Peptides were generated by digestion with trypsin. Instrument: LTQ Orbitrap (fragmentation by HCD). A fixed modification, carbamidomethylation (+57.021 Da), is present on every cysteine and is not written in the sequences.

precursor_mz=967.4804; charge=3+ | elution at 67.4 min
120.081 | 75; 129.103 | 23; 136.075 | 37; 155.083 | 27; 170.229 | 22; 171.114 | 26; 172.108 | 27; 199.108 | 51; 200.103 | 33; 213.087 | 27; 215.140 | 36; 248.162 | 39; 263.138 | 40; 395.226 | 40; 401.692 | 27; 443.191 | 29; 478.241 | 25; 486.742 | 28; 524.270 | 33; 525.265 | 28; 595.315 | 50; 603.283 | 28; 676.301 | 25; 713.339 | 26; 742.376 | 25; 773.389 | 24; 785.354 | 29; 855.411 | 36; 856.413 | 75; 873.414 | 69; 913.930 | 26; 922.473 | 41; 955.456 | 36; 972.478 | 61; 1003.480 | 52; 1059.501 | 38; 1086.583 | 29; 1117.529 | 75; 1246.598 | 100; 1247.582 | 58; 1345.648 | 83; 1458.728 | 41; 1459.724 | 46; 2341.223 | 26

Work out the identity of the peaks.
248.162 = y2 +TK | 395.226 = y3 +F | 524.270 = y4 +E | 595.315 = y5 +A | 742.376 = y6 +F | 856.413 = y7 +N | 1003.480 = y8 +F | 1117.529 = y9 +N | 1246.598 = y10 +E | 1345.648 = y11 +V | 1458.728 = y12 +I | 200.103 = b2 +QA | 873.414 = b9 | 972.478 = b10 +V | 129.103 = y1-H2O | 713.339 = b7-H2O | 785.354 = b8-NH3 | 855.411 = b9-H2O | 955.456 = b10-NH3 | 172.108 = a2 | 171.114 = internal AV | 213.087 = internal PD | 120.081 = immonium F | 1459.724 = y12 13C

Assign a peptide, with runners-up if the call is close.
QAPDFTAAAVLGNGEIVENFNFAEFTK
Estimated confidence: 0.99

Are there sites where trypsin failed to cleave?
Count: 0.

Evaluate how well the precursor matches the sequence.
Expected m/z 967.4749; deviation +5.7 ppm.

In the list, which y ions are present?
y2, y3, y4, y5, y6, y7, y8, y9, y10, y11 and y12.